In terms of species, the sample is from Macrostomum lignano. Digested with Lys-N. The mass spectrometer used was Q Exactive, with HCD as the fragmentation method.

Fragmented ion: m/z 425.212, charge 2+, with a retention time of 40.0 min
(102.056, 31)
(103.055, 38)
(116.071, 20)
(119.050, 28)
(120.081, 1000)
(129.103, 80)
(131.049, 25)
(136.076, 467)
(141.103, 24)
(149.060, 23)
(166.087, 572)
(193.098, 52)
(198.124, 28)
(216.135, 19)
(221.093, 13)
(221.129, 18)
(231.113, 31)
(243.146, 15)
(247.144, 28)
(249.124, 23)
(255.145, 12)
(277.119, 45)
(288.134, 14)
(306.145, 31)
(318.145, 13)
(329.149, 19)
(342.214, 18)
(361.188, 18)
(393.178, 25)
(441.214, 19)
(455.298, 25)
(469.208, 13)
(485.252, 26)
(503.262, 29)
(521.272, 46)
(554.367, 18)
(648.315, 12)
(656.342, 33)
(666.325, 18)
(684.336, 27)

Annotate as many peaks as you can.
166.087 -> y1 +F; 329.149 -> y2 +Y; 216.135 -> b2 +KS; 521.272 -> b5 +TFG; 684.336 -> b6 +Y; 198.124 -> b2-H2O; 503.262 -> b5-H2O; 666.325 -> b6-H2O; 656.342 -> a6; 193.098 -> internal GY-CO; 221.093 -> internal GY; 221.129 -> internal TF-CO; 231.113 -> internal TF-H2O; 249.124 -> internal TF; 288.134 -> internal TFG-H2O; 306.145 -> internal TFG; 393.178 -> internal STFG; 469.208 -> internal TFGY; 120.081 -> imm. F; 136.076 -> imm. Y

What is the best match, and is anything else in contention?
KSTFGYF
Probability: 0.85

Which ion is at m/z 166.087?
m/z 166.087 is assigned as y1, that is, the last residue (F), charge 1+.

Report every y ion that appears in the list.
y1 and y2.

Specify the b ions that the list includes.
b2, b5 and b6.

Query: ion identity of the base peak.
m/z 120.081: imm. F, the immonium ion of phenylalanine.